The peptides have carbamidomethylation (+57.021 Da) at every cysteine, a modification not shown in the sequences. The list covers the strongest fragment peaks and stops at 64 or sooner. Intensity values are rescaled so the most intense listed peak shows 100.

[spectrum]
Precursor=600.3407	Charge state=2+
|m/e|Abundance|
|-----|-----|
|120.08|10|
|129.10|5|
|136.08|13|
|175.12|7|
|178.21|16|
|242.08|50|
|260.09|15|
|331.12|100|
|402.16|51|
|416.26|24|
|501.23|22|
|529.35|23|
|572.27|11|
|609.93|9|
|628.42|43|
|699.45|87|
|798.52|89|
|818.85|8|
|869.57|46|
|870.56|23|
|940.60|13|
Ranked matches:
- [+43.0058]-SEAAVAVLLQR [0.90]
Backbone bonds with an ion: 8 of 10
Measured neutral mass: 1198.667 Da
Stretches of unproven order: S1-E2, L9-Q10
Peak labels: 175.12 is y1, 242.08 is b2-H2O, 260.09 is b2, 331.12 is b3, 402.16 is b4, 416.26 is y3, 501.23 is b5, 529.35 is y4, 572.27 is b6, 628.42 is y5, 699.45 is y6, 798.52 is y7, 869.57 is y8, 940.60 is y9

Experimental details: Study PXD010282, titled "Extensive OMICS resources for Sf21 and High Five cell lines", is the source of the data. Species in the dataset: Spodoptera frugiperda and Trichoplusia ni. Sample details: strain: High Five; material: cells; extract: tryptic peptides, high pH reversed-phase prefractionated; method: MaxQuant Andromeda peak list, HCD FTMS. Digestion protease: trypsin. The software merged each recognised isotope cluster into one peak at charge 1.